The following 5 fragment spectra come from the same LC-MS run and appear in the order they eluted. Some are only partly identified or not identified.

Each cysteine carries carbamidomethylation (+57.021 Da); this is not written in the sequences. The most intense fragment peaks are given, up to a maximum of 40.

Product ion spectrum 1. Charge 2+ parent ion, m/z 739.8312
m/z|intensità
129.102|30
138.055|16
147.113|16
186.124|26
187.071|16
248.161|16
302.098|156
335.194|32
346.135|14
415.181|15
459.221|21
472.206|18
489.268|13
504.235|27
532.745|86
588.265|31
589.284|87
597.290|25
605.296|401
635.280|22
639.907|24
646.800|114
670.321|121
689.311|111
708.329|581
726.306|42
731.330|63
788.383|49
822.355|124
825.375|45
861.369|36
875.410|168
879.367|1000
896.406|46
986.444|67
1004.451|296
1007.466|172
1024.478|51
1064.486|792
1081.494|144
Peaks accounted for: none
Ranking: not identified

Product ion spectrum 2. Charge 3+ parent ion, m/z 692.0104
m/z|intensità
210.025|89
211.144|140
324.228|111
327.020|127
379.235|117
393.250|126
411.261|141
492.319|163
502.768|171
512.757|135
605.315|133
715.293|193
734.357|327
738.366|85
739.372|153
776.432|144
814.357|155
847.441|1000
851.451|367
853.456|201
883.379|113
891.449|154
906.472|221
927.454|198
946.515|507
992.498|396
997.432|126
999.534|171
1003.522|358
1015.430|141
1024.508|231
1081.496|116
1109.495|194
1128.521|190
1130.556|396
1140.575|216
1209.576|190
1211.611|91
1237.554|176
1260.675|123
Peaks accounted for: 605.315 -> y5, 715.293 -> b6, 734.357 -> y6, 814.357 -> b7, 847.441 -> y7, 883.379 -> b8-H2O, 946.515 -> y8, 997.432 -> b9-H2O, 1015.430 -> b9, 1128.521 -> b10, 1209.576 -> b11-H2O, 1260.675 -> y11
Ranking: {"VENQ(+0.98)ENVSNLVIEDTELK": 0.35, "VENQEN(+0.98)VSNLVIEDTELK": 0.25, "VEN(+0.98)QENVSNLVIEDTELK": 0.25}
These differ only in where the modification sits.

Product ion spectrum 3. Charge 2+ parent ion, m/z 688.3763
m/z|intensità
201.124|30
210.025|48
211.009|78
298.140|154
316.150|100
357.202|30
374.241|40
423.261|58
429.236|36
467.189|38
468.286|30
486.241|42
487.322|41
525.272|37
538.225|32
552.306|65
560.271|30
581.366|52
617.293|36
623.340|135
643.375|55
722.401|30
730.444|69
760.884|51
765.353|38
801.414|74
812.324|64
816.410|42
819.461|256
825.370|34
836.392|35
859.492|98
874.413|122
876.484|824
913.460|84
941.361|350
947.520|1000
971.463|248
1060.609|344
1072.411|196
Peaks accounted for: 201.124 -> internal-SL, 298.140 -> b3-H2O, 316.150 -> b3, 423.261 -> y3, 429.236 -> b4, 552.306 -> y4, 560.271 -> internal-PVAEY, 623.340 -> y5, 722.401 -> y6, 819.461 -> y7, 876.484 -> y8, 947.520 -> y9, 1060.609 -> y10
Ranking: {"DSLLAGPVAEYLK": 0.99}

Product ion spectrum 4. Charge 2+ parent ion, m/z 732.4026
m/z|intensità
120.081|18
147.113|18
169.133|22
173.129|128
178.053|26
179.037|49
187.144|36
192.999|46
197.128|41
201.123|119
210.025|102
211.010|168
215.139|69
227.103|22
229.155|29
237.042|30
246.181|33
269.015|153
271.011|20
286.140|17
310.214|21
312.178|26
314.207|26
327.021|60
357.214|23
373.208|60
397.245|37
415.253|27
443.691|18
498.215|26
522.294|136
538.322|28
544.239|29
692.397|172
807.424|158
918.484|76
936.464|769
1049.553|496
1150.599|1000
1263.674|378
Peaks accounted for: 120.081 -> immonium F, 147.113 -> y1, 173.129 -> a2, 187.144 -> internal-LT-CO, 197.128 -> internal-LT-H2O, 201.123 -> b2, 215.139 -> internal-LT, 229.155 -> y2-NH3, 246.181 -> y2, 286.140 -> internal-DGI, 314.207 -> b3, 357.214 -> y3-H2O, 397.245 -> b4-H2O, 415.253 -> b4, 522.294 -> y4, 692.397 -> y6, 807.424 -> y7, 936.464 -> y8, 1049.553 -> y9, 1150.599 -> y10, 1263.674 -> y11
Ranking: {"SILTIEDGIFEVK": 0.99}

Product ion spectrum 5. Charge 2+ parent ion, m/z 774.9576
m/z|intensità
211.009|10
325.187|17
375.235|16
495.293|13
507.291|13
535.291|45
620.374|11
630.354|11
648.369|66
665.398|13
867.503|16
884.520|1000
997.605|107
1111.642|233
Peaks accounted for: 325.187 -> b4, 375.235 -> y3, 535.291 -> b6-NH3, 648.369 -> b7-NH3, 665.398 -> b7, 884.520 -> y8, 997.605 -> y9, 1111.642 -> y10
Ranking: {"GLGPLNIPLLADVTR": 0.90}

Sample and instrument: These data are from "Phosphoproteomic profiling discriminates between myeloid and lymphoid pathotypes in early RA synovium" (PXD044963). Species: Homo sapiens. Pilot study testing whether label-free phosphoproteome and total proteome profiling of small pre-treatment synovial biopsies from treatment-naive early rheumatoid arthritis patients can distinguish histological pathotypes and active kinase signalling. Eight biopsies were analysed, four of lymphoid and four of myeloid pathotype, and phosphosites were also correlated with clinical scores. Frozen synovial tissue homogenised in 8 M urea with phosphatase inhibitors; 25 µg protein reduced, alkylated, trypsin digested; TiO2 phosphopeptide enrichment for phospho fraction; nanoLC (120 min gradient) on Q Exactive Plus, DDA top15, label-free. Sample details: material: synovial tissue biopsy; clinical group: rheumatoid arthritis, lymphoid pathotype; treatment: none (treatment-naive); extract: total proteome. Proteolysis: trypsin.